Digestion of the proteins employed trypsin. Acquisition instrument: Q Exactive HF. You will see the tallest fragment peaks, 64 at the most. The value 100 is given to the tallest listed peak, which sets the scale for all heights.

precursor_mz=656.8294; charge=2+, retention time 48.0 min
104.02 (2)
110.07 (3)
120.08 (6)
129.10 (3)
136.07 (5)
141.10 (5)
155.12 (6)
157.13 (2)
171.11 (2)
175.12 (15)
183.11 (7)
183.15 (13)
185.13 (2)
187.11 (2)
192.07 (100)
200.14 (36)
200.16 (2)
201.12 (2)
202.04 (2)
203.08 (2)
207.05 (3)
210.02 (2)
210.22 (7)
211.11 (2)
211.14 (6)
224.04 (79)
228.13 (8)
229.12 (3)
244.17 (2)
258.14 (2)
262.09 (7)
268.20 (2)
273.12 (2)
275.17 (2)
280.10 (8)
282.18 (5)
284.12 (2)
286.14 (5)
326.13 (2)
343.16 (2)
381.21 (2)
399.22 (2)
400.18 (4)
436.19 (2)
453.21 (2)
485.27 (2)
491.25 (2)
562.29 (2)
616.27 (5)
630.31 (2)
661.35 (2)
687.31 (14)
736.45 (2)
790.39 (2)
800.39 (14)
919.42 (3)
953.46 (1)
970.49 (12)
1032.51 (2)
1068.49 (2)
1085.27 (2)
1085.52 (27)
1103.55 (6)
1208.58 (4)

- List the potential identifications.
  NIDGLIAYYDR (firm, 99%)

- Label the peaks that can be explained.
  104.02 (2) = unassigned
110.07 (3) = unassigned
120.08 (6) = unassigned
129.10 (3) = unassigned
136.07 (5) = imm. Y
141.10 (5) = unassigned
155.12 (6) = unassigned
157.13 (2) = unassigned
171.11 (2) = unassigned
175.12 (15) = y1
183.11 (7) = unassigned
183.15 (13) = unassigned
185.13 (2) = unassigned
187.11 (2) = unassigned
192.07 (100) = unassigned
200.14 (36) = a2
200.16 (2) = unassigned
201.12 (2) = unassigned
202.04 (2) = unassigned
203.08 (2) = unassigned
207.05 (3) = unassigned
210.02 (2) = unassigned
210.22 (7) = unassigned
211.11 (2) = b2-NH3
211.14 (6) = unassigned
224.04 (79) = unassigned
228.13 (8) = b2
229.12 (3) = unassigned
244.17 (2) = unassigned
258.14 (2) = unassigned
262.09 (7) = unassigned
268.20 (2) = unassigned
273.12 (2) = y2-NH3
275.17 (2) = unassigned
280.10 (8) = unassigned
282.18 (5) = unassigned
284.12 (2) = unassigned
286.14 (5) = int. IDG
326.13 (2) = b3-NH3
343.16 (2) = b3
381.21 (2) = unassigned
399.22 (2) = int. IDGL
400.18 (4) = b4
436.19 (2) = unassigned
453.21 (2) = y3
485.27 (2) = unassigned
491.25 (2) = unassigned
562.29 (2) = unassigned
616.27 (5) = y4
630.31 (2) = unassigned
661.35 (2) = unassigned
687.31 (14) = y5
736.45 (2) = unassigned
790.39 (2) = unassigned
800.39 (14) = y6
919.42 (3) = unassigned
953.46 (1) = y8-NH3
970.49 (12) = y8
1032.51 (2) = unassigned
1068.49 (2) = y9-NH3
1085.27 (2) = unassigned
1085.52 (27) = y9
1103.55 (6) = unassigned
1208.58 (4) = unassigned

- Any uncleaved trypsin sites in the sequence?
  The peptide contains none.